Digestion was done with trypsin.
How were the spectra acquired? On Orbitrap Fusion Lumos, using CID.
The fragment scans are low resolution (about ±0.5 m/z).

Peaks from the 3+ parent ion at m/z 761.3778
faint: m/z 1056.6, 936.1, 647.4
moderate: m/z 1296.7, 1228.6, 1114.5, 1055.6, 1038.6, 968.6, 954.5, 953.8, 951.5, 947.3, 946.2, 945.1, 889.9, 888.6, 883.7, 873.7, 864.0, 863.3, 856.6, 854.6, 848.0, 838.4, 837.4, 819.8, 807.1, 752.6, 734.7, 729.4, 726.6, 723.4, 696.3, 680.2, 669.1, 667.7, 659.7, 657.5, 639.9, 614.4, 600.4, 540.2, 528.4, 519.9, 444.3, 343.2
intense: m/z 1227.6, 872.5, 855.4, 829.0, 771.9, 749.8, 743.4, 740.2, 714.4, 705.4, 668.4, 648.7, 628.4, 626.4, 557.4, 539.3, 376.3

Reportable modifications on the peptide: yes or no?
Yes, specifically a TMT 6/10/11-plex tag on K19.

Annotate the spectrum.
y(1): 376.3
y(7)^2: 528.4
y(2): 539.3
y(2) M+1: 540.2
b(12)^2: 614.4
y(3): 626.4
b(14)-18^2 or y(11)-18^2: 705.4
y(11)^2 or b(14)^2: 714.4
y(4)-17: 723.4
y(4): 740.2
b(15)^2: 771.9
b(16)^2: 829.0
b(8)-18 or y(5)-18: 837.4
y(5)-17 or b(8)-17: 838.4
y(5) or b(8): 855.4
b(17)^2: 872.5
b(18)-18^2: 945.1
b(18)^2: 953.8
y(6): 968.6
y(7): 1055.6
y(7) M+1: 1056.6
b(11): 1114.5
b(12): 1227.6
b(12) M+1: 1228.6

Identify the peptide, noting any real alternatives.
IIHGSESMDSGISLDNSYK(tmt)
Estimated confidence: confident

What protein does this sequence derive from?
Caspase-3 (CASP3, P42574), residues 20 to 38.

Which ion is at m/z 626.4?
m/z 626.4 = y(3); the last 3 residues (SYK), charge 1+.

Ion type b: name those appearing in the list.
b11, b12, b15, b16, b17 and b18.